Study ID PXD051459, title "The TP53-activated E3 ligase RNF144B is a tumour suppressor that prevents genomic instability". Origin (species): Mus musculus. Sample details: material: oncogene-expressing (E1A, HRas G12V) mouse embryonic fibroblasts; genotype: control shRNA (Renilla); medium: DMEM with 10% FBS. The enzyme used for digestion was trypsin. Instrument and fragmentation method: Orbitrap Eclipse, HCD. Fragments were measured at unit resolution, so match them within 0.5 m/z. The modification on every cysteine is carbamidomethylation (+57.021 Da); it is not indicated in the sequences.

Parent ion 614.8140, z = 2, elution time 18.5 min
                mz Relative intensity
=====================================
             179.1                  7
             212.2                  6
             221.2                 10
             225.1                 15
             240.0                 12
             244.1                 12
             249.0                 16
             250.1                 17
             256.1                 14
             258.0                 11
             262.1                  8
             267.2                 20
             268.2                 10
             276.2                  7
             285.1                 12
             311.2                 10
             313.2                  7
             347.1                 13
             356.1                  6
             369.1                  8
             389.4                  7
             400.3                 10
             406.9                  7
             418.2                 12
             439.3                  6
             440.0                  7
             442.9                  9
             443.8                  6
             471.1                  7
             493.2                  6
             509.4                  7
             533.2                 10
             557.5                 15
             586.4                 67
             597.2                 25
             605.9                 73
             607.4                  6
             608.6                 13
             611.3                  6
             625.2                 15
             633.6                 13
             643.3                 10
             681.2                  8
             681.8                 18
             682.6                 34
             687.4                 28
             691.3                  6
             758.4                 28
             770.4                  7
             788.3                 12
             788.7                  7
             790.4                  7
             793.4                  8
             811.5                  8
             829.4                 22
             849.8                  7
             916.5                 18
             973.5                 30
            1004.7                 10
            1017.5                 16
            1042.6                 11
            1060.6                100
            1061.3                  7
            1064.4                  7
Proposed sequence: PASGSAATPAAAEK 99%
Modifications: none | Elemental formula: C51H85N15O20 | Calculated mass: 1227.6095 Da | Intensity explained: 52% | Bond coverage: 10 of 13 | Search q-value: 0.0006 | Observed mass: 1227.613 Da | Residues whose order the peaks leave open: P1-A2, P9-A10, E13-K14
Fragment assignments: 256.1 b3; 276.2 y2; 285.1 a4; 313.2 b4; 347.1 y3; 400.3 b5 or y4-H2O; 418.2 y4; 557.5 y13-H2O++; 586.4 y6; 605.9 precursor-H2O++; 625.2 b8-H2O; 643.3 b8; 687.4 y7; 758.4 y8; 793.4 b10-H2O; 829.4 y9; 916.5 y10; 973.5 y11; 1042.6 y12-H2O; 1060.6 y12